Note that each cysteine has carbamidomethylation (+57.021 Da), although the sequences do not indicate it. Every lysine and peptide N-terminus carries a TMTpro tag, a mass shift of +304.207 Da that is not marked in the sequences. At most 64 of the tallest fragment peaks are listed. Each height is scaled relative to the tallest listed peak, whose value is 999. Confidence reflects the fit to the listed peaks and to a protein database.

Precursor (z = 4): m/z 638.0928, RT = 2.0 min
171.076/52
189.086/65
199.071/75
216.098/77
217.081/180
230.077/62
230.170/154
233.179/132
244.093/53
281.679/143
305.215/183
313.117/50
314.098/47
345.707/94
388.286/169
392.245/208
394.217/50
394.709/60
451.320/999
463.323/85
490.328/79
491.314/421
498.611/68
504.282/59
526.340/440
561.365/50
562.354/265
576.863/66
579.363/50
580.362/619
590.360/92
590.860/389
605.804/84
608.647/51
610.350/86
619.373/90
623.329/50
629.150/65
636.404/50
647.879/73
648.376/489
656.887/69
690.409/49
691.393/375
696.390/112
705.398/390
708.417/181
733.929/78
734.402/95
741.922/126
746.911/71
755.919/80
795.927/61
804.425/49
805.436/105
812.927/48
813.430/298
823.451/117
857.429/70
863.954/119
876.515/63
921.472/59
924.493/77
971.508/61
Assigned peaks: y1 = 451.320, y2 = 580.362, y3 = 708.417, y4 = 823.451, y5 = 924.493, b1 = 392.245, b2 = 491.314, b3 = 562.354, b4 = 619.373, b5++ = 526.340, b6++ = 590.860, b7++ = 648.376, b8++ = 705.398, b9++ = 755.919, b10++ = 813.430, b11++ = 863.954, b12++ = 921.472, y2-H2O++ = 281.679, y3-H2O = 690.409, y3-NH3 = 691.393, y3-H2O++ = 345.707, y4-H2O = 805.436, b8-H2O++ = 696.390, b9-H2O++ = 746.911, b10-H2O++ = 804.425, a2 = 463.323, internal-TD-CO = 189.086, internal-TD-H2O = 199.071, internal-NT = 216.098, internal-TD = 217.081, internal-DN = 230.077, internal-DQ = 244.093, internal-GK = 490.328, internal-AGK = 561.365, internal-GKED = 734.402, whole tag = 305.215
Ranking:
1) SVAGKEDNTDTDQEK, probability 99%
Chemical formula: C88[13C]21H180N22[15N]6O40
Theoretical neutral mass: 2548.3438 Da
Error: -0.7 ppm
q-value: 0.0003
Precursor neutral mass: 2548.342 Da
Residues whose order the peaks leave open: none

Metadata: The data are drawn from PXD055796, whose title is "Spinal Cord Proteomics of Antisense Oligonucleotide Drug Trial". Sampled organism(s): Homo sapiens. Sample details: run type: fraction series; material: spinal cord tissue; extract: high-pH reversed-phase peptide fraction; fraction: 62. The sample was digested using trypsin. Spectra from Orbitrap Astral, fragmentation method HCD.